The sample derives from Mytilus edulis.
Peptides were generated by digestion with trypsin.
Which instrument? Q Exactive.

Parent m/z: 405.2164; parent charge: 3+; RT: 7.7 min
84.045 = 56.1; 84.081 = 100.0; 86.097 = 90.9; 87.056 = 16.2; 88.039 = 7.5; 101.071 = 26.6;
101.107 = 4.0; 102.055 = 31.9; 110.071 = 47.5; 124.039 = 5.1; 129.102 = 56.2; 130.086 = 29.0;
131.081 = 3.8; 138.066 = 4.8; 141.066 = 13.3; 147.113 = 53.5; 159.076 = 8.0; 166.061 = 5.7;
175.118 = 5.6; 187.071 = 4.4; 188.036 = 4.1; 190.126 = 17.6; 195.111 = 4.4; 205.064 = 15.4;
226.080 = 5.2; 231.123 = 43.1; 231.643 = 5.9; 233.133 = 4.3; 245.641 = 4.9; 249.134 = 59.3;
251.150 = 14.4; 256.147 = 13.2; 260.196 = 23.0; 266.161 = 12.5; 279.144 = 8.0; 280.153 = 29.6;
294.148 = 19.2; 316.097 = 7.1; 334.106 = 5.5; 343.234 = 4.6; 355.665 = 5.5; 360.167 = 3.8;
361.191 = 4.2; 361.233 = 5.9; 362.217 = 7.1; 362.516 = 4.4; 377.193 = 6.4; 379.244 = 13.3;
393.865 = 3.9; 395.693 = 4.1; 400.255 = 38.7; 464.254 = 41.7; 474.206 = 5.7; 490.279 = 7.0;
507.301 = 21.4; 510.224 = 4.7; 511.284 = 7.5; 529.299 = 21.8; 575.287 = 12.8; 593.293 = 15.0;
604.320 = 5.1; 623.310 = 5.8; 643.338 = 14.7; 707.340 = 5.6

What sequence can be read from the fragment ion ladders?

Taking the precursor at m/z 405.2164 with its charge of 3+, we get a neutral mass of 1212.627 Da.

Reading the y ions from the C-terminus, with water plus a proton (19.018) as the start:
y1 147.113: +128.095 = K
y2 260.196: +113.083 = L/I
y4 464.254: +204.058 = a mass that would fit G + M(+15.99)
y5 593.293: +129.039 = E
y6 707.340: +114.047 = N
Gap between the last y ion and the whole peptide (MH+): 506.29 = an open gap

b series, N-terminal residue first, counted from a proton (1.007):
b2 266.161: +265.154 = a mass that would fit H + K
b3 379.244: +113.083 = L/I
b4 507.301: +128.057 = Q

These steps get as far as <gap 265.154>LQNE<gap 204.058>LK, leaving the gaps open. Mass does not tell L from I, so L stands for either.

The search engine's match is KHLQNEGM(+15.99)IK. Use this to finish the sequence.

265.154 Da is KH, whose residues add up to 265.154.
204.058 Da is GM(+15.99), whose residues add up to 204.057.
The peptide's calculated mass is 1212.628 Da.

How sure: 0.99
Peaks accounted for: 84.045 [E-H2O immonium] | 84.081 [K-NH3 immonium] | 86.097 [L/I immonium] | 87.056 [N immonium] | 101.071 [Q immonium] | 101.107 [a1] | 102.055 [E immonium] | 110.071 [H immonium] | 129.102 [y1-H2O] | 130.086 [y1-NH3] | 147.113 [y1] | 159.076 [int EG-CO] | 187.071 [int EG] | 190.126 [b3²⁺] | 205.064 [int GM(+15.99)] | 245.641 [b4-NH3²⁺] | 249.134 [b2-NH3] | 251.150 [int HL] | 260.196 [y2] | 266.161 [b2] | 316.097 [int EGM(+15.99)-H2O] | 334.106 [int EGM(+15.99)] | 343.234 [y3-CH4SO] | 361.233 [b3-H2O] | 362.217 [b3-NH3] | 362.516 [y9³⁺] | 379.244 [b3] | 395.693 [b7-NH3²⁺] | 400.255 [y4-CH4SO] | 464.254 [y4] | 490.279 [b4-NH3] | 507.301 [b4] | 529.299 [y5-CH4SO] | 575.287 [y5-H2O] | 593.293 [y5] | 604.320 [b5-NH3] | 643.338 [y6-CH4SO] | 707.340 [y6]